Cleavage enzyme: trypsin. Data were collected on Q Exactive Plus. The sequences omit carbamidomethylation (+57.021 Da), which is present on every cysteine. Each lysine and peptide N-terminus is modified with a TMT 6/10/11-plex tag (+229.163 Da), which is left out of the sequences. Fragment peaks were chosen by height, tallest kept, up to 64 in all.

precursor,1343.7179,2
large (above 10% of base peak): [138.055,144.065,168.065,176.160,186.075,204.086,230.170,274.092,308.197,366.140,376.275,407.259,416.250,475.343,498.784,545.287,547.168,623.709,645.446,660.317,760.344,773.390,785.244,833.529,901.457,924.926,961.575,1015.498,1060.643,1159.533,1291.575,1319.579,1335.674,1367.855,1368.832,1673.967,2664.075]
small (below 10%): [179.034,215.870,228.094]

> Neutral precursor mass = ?
2685.421 Da, the result of (m/z minus 1.00728) times 2.

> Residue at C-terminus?
The residue is lysine (K).

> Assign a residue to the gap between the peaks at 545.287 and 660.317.
gap=115.030; residue=aspartate (D); residue mass=115.027

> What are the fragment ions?
376.275 = y(1); 475.343 = y(2); 645.446 = y(4); 833.529 = y(6); 961.575 = y(7); 1060.643 = y(8); 1367.855 = y(11); 416.250 = b(1); 545.287 = b(2); 660.317 = b(3); 773.390 = b(4); 901.457 = b(5); 1015.498 = b(6); 1159.533 = b(8); 1319.579 = b(9); 308.197 = int. PPL; 230.170 = cleaved tag

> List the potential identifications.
{"WEDIQNSGCPPLVQSTGLVK": "99%"}

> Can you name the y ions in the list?
y1, y2, y4, y6, y7, y8 and y11.

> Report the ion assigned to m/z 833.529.
The signal at m/z 833.529 corresponds to y(6), namely the last 6 residues (STGLVK), charge 1+.